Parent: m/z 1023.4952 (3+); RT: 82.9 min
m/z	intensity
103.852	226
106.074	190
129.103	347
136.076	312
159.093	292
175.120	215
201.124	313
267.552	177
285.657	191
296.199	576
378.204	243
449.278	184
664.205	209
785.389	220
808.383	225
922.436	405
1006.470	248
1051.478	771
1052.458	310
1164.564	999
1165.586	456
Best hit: VTLYLDDKNNINSNNWLENFEELDR (prob. 90%)
Theoretical neutral mass: 3067.4523 Da | Mass error: +3.7 ppm | Bonds covered: 6 of 24 | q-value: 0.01 | Protein: Altered inheritance of mitochondria protein 23, mitochondrial (AIM23, P47015) | Protein positions: 244-268 | Order not shown by the fragments: V1-T2, L3-W16, F20-D24
Peak labels:
- 175.120: y1
- 808.383: y6
- 922.436: y7
- 1051.478: y8
- 1164.564: y9
- 201.124: b2
- 296.199: b3-H2O
- 378.204: int(TLY)
- 136.076: Y immonium
- 159.093: W immonium

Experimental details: The sample comes from Saccharomyces cerevisiae. The sample: material: mitochondria; genotype: fmp40 deletion; method: Orbitrap Exploris 480, DDA positive mode. Protease used: trypsin. The data were collected using HCD fragmentation.